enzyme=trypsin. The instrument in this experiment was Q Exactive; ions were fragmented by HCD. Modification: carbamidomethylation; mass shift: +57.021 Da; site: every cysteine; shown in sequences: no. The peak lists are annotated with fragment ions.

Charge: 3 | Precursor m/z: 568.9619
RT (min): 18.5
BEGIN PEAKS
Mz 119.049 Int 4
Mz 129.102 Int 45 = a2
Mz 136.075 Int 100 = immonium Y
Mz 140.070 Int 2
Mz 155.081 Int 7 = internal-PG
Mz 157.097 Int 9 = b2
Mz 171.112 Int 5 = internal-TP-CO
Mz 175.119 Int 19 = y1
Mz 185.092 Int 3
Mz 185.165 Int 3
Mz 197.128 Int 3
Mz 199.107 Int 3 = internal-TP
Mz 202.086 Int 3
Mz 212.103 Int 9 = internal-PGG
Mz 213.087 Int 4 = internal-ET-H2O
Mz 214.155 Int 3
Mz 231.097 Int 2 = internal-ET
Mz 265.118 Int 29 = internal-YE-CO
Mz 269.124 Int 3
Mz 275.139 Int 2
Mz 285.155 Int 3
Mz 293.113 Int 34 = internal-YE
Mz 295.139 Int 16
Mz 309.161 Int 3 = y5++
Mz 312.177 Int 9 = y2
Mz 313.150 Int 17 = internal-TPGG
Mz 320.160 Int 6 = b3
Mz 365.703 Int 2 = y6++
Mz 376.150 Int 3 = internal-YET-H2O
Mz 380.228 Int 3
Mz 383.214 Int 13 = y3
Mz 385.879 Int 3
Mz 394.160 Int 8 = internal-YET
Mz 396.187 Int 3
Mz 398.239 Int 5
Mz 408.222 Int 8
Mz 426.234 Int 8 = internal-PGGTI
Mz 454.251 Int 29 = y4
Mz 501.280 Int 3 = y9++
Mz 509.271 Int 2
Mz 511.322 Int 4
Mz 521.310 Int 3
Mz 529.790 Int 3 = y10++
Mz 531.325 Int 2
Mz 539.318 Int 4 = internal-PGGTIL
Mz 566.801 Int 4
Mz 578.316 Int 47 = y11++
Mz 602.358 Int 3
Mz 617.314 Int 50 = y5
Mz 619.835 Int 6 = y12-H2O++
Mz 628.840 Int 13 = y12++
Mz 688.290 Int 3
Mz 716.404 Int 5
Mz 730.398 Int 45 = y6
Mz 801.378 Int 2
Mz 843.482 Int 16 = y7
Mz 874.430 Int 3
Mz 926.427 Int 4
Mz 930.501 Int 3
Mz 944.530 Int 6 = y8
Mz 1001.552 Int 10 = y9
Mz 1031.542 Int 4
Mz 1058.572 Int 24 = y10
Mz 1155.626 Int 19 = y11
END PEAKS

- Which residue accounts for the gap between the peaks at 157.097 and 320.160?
  The interval measures 163.063 and matches tyrosine (Y), residue mass 163.063.

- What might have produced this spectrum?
  GVYETPGGTILYAAHR 0.99